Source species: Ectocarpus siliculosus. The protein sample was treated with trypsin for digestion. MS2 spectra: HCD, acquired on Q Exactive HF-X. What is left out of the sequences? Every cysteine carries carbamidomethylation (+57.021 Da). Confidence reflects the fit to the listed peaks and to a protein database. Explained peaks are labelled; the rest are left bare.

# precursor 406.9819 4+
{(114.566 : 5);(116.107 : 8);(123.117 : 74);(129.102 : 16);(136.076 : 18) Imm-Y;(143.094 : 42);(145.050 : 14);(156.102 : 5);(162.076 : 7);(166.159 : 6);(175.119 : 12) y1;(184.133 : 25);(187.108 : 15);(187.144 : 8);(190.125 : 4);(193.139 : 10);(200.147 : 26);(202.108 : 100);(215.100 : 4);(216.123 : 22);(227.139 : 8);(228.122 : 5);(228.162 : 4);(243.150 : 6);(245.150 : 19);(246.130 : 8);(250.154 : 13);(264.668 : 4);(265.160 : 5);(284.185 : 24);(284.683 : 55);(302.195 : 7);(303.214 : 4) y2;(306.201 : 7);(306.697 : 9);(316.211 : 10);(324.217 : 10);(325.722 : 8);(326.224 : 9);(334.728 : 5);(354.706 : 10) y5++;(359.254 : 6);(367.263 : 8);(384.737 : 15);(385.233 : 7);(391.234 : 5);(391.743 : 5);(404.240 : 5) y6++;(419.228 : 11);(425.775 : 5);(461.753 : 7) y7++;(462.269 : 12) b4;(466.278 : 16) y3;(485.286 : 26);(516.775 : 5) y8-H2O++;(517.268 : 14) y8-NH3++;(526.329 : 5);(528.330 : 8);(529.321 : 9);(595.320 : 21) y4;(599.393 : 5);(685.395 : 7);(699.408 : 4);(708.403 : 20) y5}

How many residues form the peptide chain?
It contains 13 residues.

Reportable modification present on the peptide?
No modifications to list.

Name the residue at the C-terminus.
It is arginine (R).

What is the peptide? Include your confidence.
AKVYLQDVLEYKR
Posterior probability: 99%